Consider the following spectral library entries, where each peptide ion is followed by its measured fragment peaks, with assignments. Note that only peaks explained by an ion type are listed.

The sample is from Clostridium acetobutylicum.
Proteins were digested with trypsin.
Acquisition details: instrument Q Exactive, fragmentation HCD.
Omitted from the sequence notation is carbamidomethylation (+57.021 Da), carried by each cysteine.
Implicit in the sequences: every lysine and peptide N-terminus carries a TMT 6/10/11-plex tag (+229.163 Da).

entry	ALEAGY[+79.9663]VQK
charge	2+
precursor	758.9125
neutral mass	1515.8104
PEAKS
(230.1689,100%)[tag ion] (273.2109,14%)[a1] (301.2056,31%)[b1]
(376.2737,50%)[y1] (386.2943,7%)[a2] (414.2884,24%)[b2]
(504.3318,16%)[y2] (543.3308,35%)[b3] (603.4011,8%)[y3]
(614.3668,15%)[b4] (671.3886,6%)[b5] (709.9234,38%)[parent-H3PO4++]
(749.9040,28%)[parent-H2O++] (903.4498,16%)[y5] (914.4152,11%)[b6]
(974.4838,18%)[y6] (1013.4814,10%)[b7] (1085.5183,8%)[y7-H2O]
(1141.5404,7%)[b8] (1216.6119,10%)[y8]
Chance of being right: 0.99

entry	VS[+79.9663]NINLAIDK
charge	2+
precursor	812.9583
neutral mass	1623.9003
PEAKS
(230.1675,26%)[tag ion] (301.2400,7%)[a1] (329.2345,9%)[b1]
(376.2713,31%)[y1] (398.2552,6%)[b2-H3PO4] (491.2977,7%)[y2]
(512.2979,2%)[b3-H3PO4] (604.3804,3%)[y3] (625.3804,2%)[b4-H3PO4]
(675.4163,6%)[y4] (723.3563,3%)[b4] (739.4254,3%)[b5-H3PO4]
(763.9603,100%)[parent-H3PO4++] (803.9494,4%)[parent-H2O++] (804.4355,6%)[parent-NH3++]
(852.5029,2%)[b6-H3PO4] (902.5389,5%)[y6] (923.5419,3%)[b7-H3PO4]
(1015.6281,2%)[y7] (1021.5175,2%)[b7] (1036.6201,2%)[b8-H3PO4]
(1129.6628,3%)[y8] (1134.6047,2%)[b8] (1151.6515,5%)[b9-H3PO4]
(1198.6837,3%)[y9-H3PO4] (1249.6254,2%)[b9]
Chance of being right: 0.99

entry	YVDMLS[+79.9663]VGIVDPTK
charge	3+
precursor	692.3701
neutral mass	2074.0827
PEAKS
(104.0519,3%)[Imm-M] (143.1161,8%)[int. GI-CO] (171.1105,5%)[int. GI]
(230.1673,9%)[tag ion] (287.6880,23%)[y3++] (376.2709,22%)[y1]
(477.3177,13%)[y2] (492.2960,4%)[b2] (556.3583,4%)[y3-H2O]
(574.3690,100%)[y3] (607.3206,22%)[b3] (689.3943,34%)[y4]
(738.3604,18%)[b4] (788.4613,15%)[y5] (851.4421,7%)[b5]
(920.4644,25%)[b6-H3PO4] (958.5663,3%)[y7] (1019.5330,13%)[b7-H3PO4]
(1076.5513,27%)[b8-H3PO4] (1174.5266,8%)[b8] (1189.6296,5%)[b9-H3PO4]
Chance of being right: 0.99

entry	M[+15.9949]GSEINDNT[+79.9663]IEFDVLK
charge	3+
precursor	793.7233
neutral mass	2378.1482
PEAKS
(120.0792,8%)[Imm-F] (230.0738,8%)[int. ND] (230.1671,29%)[tag ion]
(243.1306,7%)[int. EI] (263.0995,7%)[int. FD] (376.2707,100%)[y1]
(489.3533,99%)[y2] (521.2538,6%)[b3] (586.2972,6%)[b4-CH4SO]
(588.4203,34%)[y3] (650.2943,19%)[b4] (699.3770,5%)[b5-CH4SO]
(703.4450,33%)[y4] (763.3739,36%)[b5] (850.5118,47%)[y5]
(877.4160,14%)[b6] (961.5427,5%)[y6-H2O] (979.5513,42%)[y6]
(992.4371,10%)[b7] (1042.4915,8%)[b8-CH4SO] (1092.6324,5%)[y7]
(1106.4835,15%)[b8] (1189.5184,21%)[b9-H3PO4] (1302.5944,6%)[b10-H3PO4]
Chance of being right: 0.99

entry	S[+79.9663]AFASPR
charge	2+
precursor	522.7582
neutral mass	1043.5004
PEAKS
(112.0865,7%)[Imm-R-NH3] (120.0802,4%)[Imm-F] (158.0915,5%)[y1-NH3]
(175.1179,18%)[y1] (230.1688,51%)[tag ion] (255.1434,20%)[y2-NH3]
(272.1700,9%)[y2] (359.2010,4%)[y3] (370.2265,5%)[b2-H3PO4]
(397.1657,5%)[b1] (430.2385,5%)[y4] (473.7664,100%)[parent-H3PO4++]
(513.7483,9%)[parent-H2O++] (577.3071,4%)[y5] (615.2701,4%)[b3]
(648.3423,7%)[y6] (675.3625,7%)[b5-H3PO4] (755.3281,5%)[b5-H2O]
Chance of being right: 0.99